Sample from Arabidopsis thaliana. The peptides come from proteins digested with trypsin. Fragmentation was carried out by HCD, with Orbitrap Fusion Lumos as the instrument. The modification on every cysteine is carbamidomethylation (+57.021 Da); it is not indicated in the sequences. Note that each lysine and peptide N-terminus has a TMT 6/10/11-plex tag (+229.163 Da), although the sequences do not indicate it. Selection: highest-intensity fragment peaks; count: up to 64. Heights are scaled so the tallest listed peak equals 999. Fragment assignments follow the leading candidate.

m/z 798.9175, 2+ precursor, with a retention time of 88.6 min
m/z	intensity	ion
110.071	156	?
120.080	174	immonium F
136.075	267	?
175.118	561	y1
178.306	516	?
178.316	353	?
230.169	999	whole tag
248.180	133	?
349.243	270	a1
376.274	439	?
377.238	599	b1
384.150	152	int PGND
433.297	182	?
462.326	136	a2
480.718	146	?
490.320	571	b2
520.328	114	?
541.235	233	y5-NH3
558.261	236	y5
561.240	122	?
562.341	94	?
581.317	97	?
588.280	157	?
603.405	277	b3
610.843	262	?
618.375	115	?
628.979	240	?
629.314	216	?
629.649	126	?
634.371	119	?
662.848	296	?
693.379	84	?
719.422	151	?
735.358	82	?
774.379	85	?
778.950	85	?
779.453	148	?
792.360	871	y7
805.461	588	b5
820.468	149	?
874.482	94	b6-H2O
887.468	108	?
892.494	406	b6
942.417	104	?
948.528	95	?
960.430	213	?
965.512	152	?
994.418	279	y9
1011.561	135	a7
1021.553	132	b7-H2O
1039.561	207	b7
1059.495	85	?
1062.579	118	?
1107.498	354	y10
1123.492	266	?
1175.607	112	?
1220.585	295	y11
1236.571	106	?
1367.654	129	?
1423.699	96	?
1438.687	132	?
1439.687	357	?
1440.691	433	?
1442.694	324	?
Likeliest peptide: FLLSDSFPGNDR, confident
Molecular formula: C69[13C]4H110N17[15N]O22; Error: +3.6 ppm; Observed mass: 1595.820 Da